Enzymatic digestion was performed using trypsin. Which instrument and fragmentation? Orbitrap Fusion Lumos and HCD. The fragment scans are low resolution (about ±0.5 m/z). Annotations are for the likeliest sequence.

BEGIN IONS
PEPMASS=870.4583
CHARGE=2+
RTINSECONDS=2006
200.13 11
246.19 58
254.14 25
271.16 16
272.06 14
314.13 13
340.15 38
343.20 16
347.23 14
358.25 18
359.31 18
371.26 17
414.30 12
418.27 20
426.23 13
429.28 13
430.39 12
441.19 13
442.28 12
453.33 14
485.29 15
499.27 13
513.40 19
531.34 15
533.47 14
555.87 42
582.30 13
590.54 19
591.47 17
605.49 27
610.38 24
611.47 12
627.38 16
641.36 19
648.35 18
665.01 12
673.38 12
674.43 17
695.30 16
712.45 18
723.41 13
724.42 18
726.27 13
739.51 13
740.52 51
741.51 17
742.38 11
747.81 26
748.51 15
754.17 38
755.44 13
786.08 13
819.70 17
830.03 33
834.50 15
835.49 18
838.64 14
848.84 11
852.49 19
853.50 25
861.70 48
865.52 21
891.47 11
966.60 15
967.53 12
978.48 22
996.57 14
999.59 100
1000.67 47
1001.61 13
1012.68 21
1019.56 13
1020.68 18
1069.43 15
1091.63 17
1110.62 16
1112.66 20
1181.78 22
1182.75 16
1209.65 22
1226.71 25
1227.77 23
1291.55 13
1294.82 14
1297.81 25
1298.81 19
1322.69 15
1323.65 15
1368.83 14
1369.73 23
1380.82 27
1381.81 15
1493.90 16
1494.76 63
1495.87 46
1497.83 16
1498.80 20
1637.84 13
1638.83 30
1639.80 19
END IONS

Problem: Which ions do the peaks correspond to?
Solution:
246.19 y2
418.27 y4
531.34 y5
254.14 b2
695.30 b6
865.52 b8
996.57 b9
1110.62 b10
555.87 b10^2
1209.65 b11
1322.69 b12
1494.76 b14
343.20 y3-H2O
513.40 y5-H2O
978.48 b9-H2O
861.70 parent-H2O^2
1323.65 b12 iso1
1495.87 b14 iso1

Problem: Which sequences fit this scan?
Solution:
1. PRPNETAVMNVIGDVK (99%)

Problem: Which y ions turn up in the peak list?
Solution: y2, y4 and y5.

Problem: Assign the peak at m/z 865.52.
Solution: The peak at m/z 865.52 comes from b8, that is, the first 8 residues (PRPNETAV), charge 1+.

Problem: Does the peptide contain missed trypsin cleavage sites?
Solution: Count: 0.

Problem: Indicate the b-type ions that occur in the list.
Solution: b2, b6, b8, b9, b10, b11, b12 and b14.